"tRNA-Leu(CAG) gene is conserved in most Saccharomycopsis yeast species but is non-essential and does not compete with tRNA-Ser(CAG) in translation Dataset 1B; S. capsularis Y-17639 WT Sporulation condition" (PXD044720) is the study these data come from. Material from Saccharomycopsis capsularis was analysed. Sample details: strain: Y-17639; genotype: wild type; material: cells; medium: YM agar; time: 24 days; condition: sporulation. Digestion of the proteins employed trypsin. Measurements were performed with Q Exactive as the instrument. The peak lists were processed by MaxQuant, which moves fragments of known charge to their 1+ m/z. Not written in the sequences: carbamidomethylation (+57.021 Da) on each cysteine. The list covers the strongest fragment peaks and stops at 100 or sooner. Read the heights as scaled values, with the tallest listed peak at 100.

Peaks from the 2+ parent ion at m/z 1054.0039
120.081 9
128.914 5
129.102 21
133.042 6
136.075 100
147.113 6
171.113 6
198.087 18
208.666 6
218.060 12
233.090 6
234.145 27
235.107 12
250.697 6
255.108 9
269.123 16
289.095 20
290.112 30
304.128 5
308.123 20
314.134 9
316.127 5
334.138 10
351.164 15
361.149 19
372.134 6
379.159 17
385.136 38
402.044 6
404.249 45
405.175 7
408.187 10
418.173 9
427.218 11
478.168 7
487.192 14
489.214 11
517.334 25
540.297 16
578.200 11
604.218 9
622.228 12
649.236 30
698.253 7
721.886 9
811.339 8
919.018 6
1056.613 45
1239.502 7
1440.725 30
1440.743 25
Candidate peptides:
1. GSYAGCAPGDDPTDLIIGLSK 90%
Mods: only the fixed ones | Calculated monoisotopic mass: 2105.9939 Da | Precursor mass error: -0.3 ppm | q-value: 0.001 | Protein match: Polyamine oxidase (DASC09_052920, A0AAV5QTQ7) | Stretches of unproven order: G1-Y3, G5-A7, P8-D11, P12-I16, G18-L19
Marked peaks: 147.113 [y1], 234.145 [y2], 404.249 [y4], 517.334 [y5], 1056.613 [y10], 1440.743 [y14], 308.123 [b3], 379.159 [b4], 129.102 [y1-H2O], 290.112 [b3-H2O], 361.149 [b4-H2O], 418.173 [b5-H2O], 578.200 [b6-H2O], 649.236 [b7-H2O], 351.164 [a4], 171.113 [int. IG], 218.060 [int. GC], 235.107 [int. YA], 289.095 [int. AGC], 314.134 [int. DPT], 385.136 [int. PGDD], 427.218 [int. PTDL], 540.297 [int. PTDLI], 133.042 [C(cam) immonium], 136.075 [Y immonium]